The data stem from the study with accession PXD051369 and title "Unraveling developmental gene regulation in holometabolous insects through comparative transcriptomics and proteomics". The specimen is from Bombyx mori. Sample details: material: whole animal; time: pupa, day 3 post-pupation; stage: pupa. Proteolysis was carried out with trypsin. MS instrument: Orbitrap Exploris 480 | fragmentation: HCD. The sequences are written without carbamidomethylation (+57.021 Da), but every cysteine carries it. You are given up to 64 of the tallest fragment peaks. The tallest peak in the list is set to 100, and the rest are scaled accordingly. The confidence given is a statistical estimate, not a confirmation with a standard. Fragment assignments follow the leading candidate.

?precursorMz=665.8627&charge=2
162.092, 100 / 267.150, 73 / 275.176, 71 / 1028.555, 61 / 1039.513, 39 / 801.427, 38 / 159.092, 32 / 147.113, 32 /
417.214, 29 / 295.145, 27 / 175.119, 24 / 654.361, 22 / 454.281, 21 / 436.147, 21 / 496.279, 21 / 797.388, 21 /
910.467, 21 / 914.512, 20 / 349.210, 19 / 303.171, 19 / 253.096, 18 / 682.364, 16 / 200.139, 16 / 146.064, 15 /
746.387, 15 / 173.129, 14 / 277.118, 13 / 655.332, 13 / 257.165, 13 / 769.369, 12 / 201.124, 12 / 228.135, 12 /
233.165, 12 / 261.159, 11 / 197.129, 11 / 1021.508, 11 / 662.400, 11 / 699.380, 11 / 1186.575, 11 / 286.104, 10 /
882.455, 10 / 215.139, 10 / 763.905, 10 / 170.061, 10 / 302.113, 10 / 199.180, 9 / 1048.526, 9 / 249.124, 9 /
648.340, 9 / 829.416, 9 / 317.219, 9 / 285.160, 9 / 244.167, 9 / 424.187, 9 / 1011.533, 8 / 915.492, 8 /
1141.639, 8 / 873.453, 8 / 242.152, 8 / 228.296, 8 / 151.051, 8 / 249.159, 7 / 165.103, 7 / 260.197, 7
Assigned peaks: 147.11 [y1 +K], 260.20 [y2 +I], 317.22 [y3 +G], 454.28 [y4 +H], 654.36 [y6 +AE], 801.43 [y7 +F], 914.51 [y8 +L], 1028.56 [y9 +N], 1141.64 [y10 +I], 303.17 [b2 +[Acetyl]-FI], 417.21 [b3 +N], 1011.53 [y9-NH3], 285.16 [b2-H2O], 162.09 [a1], 275.18 [a2]
Top hit: [Acetyl]-FINLFAEHGIK [moderate]
Measured neutral mass: 1329.711 Da